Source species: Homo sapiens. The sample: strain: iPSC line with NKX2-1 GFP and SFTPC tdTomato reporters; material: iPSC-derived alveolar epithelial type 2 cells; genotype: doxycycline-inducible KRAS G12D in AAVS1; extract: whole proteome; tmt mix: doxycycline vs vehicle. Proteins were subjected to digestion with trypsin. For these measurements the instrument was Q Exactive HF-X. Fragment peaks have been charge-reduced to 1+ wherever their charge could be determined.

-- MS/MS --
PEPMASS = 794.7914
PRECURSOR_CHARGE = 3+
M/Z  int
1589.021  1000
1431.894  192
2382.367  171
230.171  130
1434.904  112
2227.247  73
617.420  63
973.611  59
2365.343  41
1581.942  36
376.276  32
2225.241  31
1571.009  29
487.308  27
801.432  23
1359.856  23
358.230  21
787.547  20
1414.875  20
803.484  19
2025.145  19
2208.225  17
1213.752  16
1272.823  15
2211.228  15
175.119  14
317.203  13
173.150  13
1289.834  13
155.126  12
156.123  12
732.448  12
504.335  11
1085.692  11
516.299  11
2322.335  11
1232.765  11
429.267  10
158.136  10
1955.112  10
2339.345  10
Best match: (tmt)-QASVADYEETVK(tmt)K(tmt)AR
Conf.: fairly high
Not ruled out: -
Calculated monoisotopic mass: 2381.3523 Da
From protein: Alpha-aminoadipic semialdehyde dehydrogenase (ALDH7A1, P49419)
Protein's organism: Homo sapiens
Identified fragments: y1 at 175.119, cleaved tag at 230.171, b1 at 358.230, b2 at 429.267, b3 at 516.299, b6 at 801.432, y7 at 1289.834, y9 at 1581.942, y14 at 2025.145, prec at 2382.367